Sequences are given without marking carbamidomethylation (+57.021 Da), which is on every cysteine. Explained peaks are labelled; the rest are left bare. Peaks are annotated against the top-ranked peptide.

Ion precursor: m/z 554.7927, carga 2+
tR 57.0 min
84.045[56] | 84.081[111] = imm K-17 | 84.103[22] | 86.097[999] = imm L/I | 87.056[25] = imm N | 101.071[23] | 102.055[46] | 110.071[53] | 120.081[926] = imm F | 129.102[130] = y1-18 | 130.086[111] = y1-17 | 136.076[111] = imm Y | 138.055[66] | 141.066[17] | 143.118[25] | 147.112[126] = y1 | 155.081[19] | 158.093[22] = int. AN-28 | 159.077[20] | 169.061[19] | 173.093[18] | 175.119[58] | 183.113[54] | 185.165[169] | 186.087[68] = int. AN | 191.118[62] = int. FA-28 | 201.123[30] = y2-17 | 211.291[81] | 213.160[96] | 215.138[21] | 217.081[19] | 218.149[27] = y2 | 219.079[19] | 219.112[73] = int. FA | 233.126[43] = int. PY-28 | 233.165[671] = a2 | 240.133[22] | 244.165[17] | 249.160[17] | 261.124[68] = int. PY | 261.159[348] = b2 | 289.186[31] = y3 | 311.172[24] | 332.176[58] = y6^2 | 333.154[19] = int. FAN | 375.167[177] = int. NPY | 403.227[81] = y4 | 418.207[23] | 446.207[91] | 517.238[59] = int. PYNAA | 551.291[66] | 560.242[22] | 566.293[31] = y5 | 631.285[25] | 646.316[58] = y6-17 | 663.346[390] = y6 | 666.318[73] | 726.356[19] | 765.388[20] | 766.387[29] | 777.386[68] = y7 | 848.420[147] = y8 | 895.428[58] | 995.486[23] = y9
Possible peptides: {"LFANPYNAAK": "near certain"}
Mods: none | Molecular formula: C52H77N13O14 | Mass error: -0.4 ppm | Measured neutral mass: 1107.571 Da | Order not fixed by the main ion series: none

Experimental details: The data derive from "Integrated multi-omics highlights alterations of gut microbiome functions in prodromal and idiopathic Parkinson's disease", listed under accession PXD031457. Conditions of this sample: organism: human gut metagenome; material: feces. The enzyme used for digestion was trypsin. Acquisition was done on Q Exactive HF.